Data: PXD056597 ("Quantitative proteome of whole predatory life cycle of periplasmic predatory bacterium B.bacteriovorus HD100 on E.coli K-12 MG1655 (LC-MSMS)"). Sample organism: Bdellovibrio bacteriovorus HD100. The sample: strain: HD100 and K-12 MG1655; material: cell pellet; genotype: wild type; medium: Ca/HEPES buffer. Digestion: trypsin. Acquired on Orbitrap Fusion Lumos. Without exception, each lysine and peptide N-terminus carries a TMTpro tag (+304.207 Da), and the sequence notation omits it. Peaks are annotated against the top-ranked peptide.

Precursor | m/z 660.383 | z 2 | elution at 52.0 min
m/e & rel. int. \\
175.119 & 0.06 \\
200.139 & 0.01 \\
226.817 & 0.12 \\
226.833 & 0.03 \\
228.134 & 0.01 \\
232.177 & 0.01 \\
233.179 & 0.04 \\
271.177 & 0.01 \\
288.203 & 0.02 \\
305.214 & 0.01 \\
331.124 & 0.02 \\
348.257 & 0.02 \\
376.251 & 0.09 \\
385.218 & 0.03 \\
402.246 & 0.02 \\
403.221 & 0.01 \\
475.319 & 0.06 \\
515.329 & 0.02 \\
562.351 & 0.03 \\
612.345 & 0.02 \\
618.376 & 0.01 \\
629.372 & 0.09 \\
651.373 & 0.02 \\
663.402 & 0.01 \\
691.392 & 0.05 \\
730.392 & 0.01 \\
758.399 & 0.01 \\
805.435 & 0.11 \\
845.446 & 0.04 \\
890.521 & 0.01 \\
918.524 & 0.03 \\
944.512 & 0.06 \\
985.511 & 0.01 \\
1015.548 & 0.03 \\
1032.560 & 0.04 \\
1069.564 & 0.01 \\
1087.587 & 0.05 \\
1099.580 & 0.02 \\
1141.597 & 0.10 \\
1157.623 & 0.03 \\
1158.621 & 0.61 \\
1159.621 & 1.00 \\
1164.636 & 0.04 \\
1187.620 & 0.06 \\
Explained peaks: 175.119 (y1 +R), 288.203 (y2 +L), 402.246 (y3 +N), 515.329 (y4 +L), 629.372 (y5 +N), 845.446 (y7 +SE), 944.512 (y8 +V), 376.251 (b1 +A), 475.319 (b2 +V), 562.351 (b3 +S), 691.392 (b4 +E), 805.435 (b5 +N), 918.524 (b6 +L), 1032.560 (b7 +N), 271.177 (y2-NH3), 385.218 (y3-NH3), 612.345 (y5-NH3), 348.257 (a1), 663.402 (a4), 890.521 (a6), 651.373 (precursor-H2O(2+)), 331.124 (internal SEN), 305.214 (intact tag)
Suggested sequence: AVSENLNLR [confident]
Chemical formula: C50[13C]7H99N15[15N]2O18
Intensity explained: 28%
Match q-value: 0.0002
Order not fixed by the main ion series: none